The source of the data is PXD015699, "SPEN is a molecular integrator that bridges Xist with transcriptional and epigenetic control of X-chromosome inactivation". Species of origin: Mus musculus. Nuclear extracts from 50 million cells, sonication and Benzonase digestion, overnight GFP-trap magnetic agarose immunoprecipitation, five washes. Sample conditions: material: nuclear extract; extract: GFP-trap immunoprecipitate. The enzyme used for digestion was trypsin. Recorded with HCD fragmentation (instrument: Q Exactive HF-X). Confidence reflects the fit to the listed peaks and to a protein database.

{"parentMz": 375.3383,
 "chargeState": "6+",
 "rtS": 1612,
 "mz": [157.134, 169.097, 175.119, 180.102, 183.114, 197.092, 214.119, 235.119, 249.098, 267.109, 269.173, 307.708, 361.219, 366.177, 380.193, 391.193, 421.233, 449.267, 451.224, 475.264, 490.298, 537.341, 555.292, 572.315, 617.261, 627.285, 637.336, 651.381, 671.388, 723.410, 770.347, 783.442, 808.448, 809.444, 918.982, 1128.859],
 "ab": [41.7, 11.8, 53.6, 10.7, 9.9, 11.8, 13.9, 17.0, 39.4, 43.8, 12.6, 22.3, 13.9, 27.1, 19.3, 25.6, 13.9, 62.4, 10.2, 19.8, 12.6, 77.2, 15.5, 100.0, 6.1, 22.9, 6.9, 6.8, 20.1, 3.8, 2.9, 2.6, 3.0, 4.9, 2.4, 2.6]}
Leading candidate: SRGPGGDPHHMNPHMTFSER
Chance of being right: 0.90
Monoisotopic mass: 2245.9858 Da | Precursor mass error: +0.2 ppm | Intensity explained: 14% | Protein match: Transcription factor 20 (Tcf20, Q9EPQ8) | Position in protein: 1051-1070 | Organism: Mus musculus | Residues the ladder does not order: S1-P4, G5-D7, P8-H14, M15-F17, S18-E19
Peak annotations: y1 175.119, y3 391.193, y16^3 617.261, b7 627.285, y6 770.347